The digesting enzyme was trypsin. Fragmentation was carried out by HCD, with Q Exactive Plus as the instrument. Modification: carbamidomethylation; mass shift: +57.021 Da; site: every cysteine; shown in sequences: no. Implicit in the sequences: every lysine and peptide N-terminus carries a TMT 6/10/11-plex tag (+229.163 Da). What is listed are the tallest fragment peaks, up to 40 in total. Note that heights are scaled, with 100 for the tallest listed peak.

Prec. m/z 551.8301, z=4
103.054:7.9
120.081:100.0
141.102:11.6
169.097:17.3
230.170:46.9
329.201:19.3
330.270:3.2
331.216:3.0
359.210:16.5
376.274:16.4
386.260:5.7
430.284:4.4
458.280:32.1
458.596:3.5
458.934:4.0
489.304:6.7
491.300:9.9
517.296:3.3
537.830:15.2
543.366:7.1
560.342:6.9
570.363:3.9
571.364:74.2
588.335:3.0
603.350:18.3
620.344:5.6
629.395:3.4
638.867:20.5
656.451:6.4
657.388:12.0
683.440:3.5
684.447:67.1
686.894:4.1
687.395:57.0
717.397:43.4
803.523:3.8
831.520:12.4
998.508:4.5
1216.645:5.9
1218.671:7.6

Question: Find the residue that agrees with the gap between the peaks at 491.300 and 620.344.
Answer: The gap comes to 129.044. The residue that fits is glutamate (E), residue mass 129.043.

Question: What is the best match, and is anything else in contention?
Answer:
- EVLLFPAMKPEDK | near certain

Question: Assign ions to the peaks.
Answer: 120.081 (F immonium) | 571.364 (b3) | 684.447 (b4) | 687.395 (y8^2) | 230.170 (tag ion) | 717.397 (y4) | 458.280 (b2) | 638.867 (y7^2) | 603.350 (y6^2) | 169.097 (internal PA) | 359.210 (b1) | 376.274 (y1) | 537.830 (y5^2) | 831.520 (b5) | 141.102 (internal PA-CO) | 491.300 (y2) | 543.366 (a3) | 560.342 (internal AMK) | 489.304 (internal MK) | 656.451 (a4) | 620.344 (y3) | 430.284 (a2) | 458.934 (y8^3 13C) | 803.523 (a5) | 458.596 (y8^3) | 331.216 (a1)

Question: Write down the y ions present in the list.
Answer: y1, y2, y3, y4, y5, y6, y7 and y8.

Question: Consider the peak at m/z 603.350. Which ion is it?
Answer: The signal at m/z 603.350 is annotated y6^2: the last 6 residues (MKPEDK), charge 2+.

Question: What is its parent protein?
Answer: Lysine--tRNA ligase (CHST4, A0A8V0Y121), residues 651 to 663 (not unique: other genes encoding it, 1).